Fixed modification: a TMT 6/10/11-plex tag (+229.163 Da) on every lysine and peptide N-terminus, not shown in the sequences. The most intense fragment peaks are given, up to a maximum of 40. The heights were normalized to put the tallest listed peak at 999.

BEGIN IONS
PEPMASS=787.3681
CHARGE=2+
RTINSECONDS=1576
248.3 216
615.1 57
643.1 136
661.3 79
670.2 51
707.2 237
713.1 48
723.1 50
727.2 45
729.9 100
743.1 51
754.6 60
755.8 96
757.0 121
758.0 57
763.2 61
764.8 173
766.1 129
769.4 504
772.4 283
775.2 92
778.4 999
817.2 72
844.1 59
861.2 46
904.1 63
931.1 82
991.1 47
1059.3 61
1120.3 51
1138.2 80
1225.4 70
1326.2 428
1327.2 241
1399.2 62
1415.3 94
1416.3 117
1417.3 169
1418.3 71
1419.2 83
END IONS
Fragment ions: 615.1 (a5); 643.1 (b5); 670.2 (y6); 713.1 (b6-NH3); 729.9 (b6); 757.0 (y7); 758.0 (y7 M+1); 778.4 (p-H2O++); 817.2 (b7); 844.1 (y8); 904.1 (b8); 931.1 (y9); 991.1 (b9); 1059.3 (y11); 1120.3 (b10-H2O); 1138.2 (b10); 1225.4 (b11); 1399.2 (b13)
Peptide call: Q(-17.03)SSGASSSSFSSSR, moderate
Precursor neutral mass: 1572.722 Da

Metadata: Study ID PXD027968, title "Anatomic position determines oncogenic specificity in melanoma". In terms of species, the sample is from Homo sapiens. Cleavage enzyme: trypsin. The instrument in this experiment was Orbitrap Fusion Lumos; ions were fragmented by CID. Fragment masses are of low resolution, good to about 0.5 m/z.